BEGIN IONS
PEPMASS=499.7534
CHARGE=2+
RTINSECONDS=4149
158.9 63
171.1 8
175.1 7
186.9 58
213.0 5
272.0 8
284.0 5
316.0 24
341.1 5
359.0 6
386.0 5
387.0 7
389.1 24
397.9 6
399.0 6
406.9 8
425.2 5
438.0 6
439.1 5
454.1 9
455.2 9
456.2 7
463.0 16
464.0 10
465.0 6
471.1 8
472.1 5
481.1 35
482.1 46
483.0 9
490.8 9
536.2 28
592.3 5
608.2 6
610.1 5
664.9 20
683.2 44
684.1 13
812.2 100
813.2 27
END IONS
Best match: SVEFFNQK
ID confidence: 99%
Formula: C46H67N11O14 | Mass error: +5.4 ppm | Share of listed intensity explained: 61% | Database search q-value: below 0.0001 | From protein: Biopolymer transport protein ExbB (exbB, P0ABU8) | Protein positions: 45-52 | Protein's organism: Escherichia coli | Precursor neutral mass: 997.492 Da
Annotation: 158.9 a2; 186.9 b2; 316.0 b3; 389.1 y3; 463.0 b4; 490.8 p-H2O²⁺; 536.2 y4; 592.3 b5-H2O; 610.1 b5; 683.2 y5; 684.1 y5 isotope; 812.2 y6; 813.2 y6 isotope

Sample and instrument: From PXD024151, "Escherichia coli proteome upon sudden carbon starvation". The sample comes from Escherichia coli. Cells lysed in urea/SDS with bead beating, reduced, alkylated, S-trap trypsin digestion, C18 desalting; nano reversed-phase C18 LC, 150 min gradient, LTQ Orbitrap Elite data-dependent top-20 CID. Sample conditions: material: cells. Protease: trypsin. Instrument: LTQ Orbitrap Elite, CID. Expect fragment mass errors of up to 0.5 m/z.